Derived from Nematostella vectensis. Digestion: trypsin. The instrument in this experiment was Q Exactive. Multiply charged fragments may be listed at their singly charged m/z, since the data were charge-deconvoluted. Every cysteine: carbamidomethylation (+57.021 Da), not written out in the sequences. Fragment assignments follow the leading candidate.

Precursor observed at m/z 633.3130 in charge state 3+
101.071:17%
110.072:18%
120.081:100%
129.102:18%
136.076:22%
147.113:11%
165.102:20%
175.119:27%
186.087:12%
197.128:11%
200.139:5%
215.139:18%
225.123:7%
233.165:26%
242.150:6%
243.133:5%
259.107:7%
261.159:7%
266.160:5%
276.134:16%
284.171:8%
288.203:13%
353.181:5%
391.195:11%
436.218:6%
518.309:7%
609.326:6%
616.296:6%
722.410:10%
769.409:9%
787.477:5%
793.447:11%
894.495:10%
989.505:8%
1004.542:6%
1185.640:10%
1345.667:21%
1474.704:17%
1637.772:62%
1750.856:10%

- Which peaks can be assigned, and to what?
    120.081 imm F
  136.076 imm Y
  175.119 y1
  197.128 int(LT-H2O)
  215.139 int(LT)
  225.123 int(EL-H2O)
  233.165 a2
  243.133 int(EL)
  261.159 b2
  288.203 y2
  787.477 y6
  1185.640 y9
  1345.667 y10
  1474.704 y11
  1637.772 y12
  1750.856 y13

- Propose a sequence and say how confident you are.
  FLYECPWDRLTELR (99%)

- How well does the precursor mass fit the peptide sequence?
  Referenced to the computed m/z of 633.3137, the error is -1.1 ppm.

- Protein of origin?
  Pyruvate carboxylase (NEMVEDRAFT_v1g178585, A7RIZ1), residues 636 to 649.